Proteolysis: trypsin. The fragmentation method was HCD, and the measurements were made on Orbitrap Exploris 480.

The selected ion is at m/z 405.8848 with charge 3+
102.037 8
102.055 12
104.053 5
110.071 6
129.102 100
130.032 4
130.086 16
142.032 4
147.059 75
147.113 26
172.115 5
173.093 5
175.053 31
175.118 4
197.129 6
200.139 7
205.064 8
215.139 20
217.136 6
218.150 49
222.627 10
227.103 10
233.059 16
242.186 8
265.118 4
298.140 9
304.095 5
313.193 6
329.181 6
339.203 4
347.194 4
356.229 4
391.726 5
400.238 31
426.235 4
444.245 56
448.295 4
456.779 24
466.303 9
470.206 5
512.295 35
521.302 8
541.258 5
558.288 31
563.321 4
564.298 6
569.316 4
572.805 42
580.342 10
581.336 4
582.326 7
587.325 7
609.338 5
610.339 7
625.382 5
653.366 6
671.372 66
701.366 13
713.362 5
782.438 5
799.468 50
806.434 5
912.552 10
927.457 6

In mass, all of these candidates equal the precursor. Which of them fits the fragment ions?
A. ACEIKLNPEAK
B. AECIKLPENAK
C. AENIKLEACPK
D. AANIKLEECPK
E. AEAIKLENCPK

A. b and y ions matched: 15 for A, 10 for B, 2 for C, 2 for D and 2 for E.

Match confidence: 99%
Peak assignments: y1+ 147.113; y2+ 218.150; y3+ 347.194; y4+ 444.245; y4++ 222.627; y5+ 558.288; y6+ 671.372; y7+ 799.468; y7++ 400.238; y8+ 912.552; y8++ 456.779; y9++ 521.302; y10++ 572.805; b2+ 175.053; b3+ 304.095; y1-H2O+ 129.102; y1-NH3+ 130.086; y2-H2O+ 200.139; y3-H2O+ 329.181; y4-H2O+ 426.235; y5-NH3+ 541.258; y6-H2O+ 653.366; y7-NH3+ 782.438; y7-NH3++ 391.726; y9-H2O++ 512.295; y10-NH3++ 564.298; a2+ 147.059; int. CE-CO 205.064; int. PE 227.103; int. CE 233.059; int. IK 242.186; int. PEA 298.140; int. KLN 356.229; imm E 102.055